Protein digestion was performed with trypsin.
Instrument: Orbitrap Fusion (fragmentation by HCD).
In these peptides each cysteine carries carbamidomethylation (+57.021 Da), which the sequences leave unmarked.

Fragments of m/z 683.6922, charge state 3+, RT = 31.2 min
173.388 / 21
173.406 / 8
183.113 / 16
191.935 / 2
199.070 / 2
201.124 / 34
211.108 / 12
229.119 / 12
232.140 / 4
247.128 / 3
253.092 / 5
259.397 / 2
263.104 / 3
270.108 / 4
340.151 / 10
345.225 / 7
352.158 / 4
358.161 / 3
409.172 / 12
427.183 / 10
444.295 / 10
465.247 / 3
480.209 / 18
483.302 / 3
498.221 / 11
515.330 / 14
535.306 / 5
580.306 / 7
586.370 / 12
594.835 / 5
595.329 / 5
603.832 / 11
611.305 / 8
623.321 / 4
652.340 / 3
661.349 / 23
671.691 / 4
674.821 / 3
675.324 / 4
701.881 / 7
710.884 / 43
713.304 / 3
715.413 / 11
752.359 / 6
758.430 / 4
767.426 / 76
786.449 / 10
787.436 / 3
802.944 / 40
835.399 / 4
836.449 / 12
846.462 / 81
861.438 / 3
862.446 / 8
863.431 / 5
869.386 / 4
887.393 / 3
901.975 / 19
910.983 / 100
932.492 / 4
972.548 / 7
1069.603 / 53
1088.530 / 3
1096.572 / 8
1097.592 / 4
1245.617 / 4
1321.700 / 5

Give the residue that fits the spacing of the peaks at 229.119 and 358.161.
Between the peaks lies a gap of 129.042, matching glutamate (E), for which the residue mass is 129.043.

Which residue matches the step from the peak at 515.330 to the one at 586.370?
Taking the difference yields 71.040, in agreement with alanine (A), residue mass 71.037.

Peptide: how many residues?
20 residues.

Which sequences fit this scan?
1. EVESALVDHPSVAEAAVIGR	99%

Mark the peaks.
232.140 = y2, 345.225 = y3, 444.295 = y4, 515.330 = y5, 586.370 = y6, 715.413 = y7, 786.449 = y8, 972.548 = y10, 1069.603 = y11, 535.306 = y11^2, 603.832 = y12^2, 1321.700 = y13, 661.349 = y13^2, 710.884 = y14^2, 767.426 = y15^2, 802.944 = y16^2, 846.462 = y17^2, 910.983 = y18^2, 229.119 = b2, 358.161 = b3, 594.835 = y12-H2O^2, 652.340 = y13-H2O^2, 701.881 = y14-H2O^2, 901.975 = y18-H2O^2, 211.108 = b2-H2O, 340.151 = b3-H2O, 427.183 = b4-H2O, 498.221 = b5-H2O, 611.305 = b6-H2O, 1245.617 = b12-H2O, 201.124 = a2, 253.092 = internal DH, 465.247 = internal LVDH

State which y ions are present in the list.
y2, y3, y4, y5, y6, y7, y8, y10, y11, y12, y13, y14, y15, y16, y17 and y18.

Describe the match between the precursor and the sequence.
Calculation gives m/z 683.6919, hence an error of +0.5 ppm.

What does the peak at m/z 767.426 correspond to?
m/z 767.426 is identified as y15^2, representing the last 15 residues (LVDHPSVAEAAVIGR), charge 2+.